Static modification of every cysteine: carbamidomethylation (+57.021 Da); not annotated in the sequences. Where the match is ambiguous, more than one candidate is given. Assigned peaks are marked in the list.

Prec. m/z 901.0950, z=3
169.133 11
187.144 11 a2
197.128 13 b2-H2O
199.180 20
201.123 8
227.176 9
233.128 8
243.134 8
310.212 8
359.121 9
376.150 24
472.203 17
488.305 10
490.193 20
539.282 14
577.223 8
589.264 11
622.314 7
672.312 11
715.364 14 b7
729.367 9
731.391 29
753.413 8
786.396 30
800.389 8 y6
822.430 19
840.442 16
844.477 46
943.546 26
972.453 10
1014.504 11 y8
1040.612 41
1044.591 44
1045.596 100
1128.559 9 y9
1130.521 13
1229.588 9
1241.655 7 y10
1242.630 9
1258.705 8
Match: TIGQSDICDNQEVLNTLVDEYFK
Chance of being right: 0.60
Next best: something unlisted (0.40)

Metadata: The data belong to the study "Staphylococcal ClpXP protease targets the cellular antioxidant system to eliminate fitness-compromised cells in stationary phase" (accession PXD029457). Species: Staphylococcus aureus. Peptides were generated by digestion with trypsin. The experiment used Orbitrap Fusion Lumos as its mass spectrometer.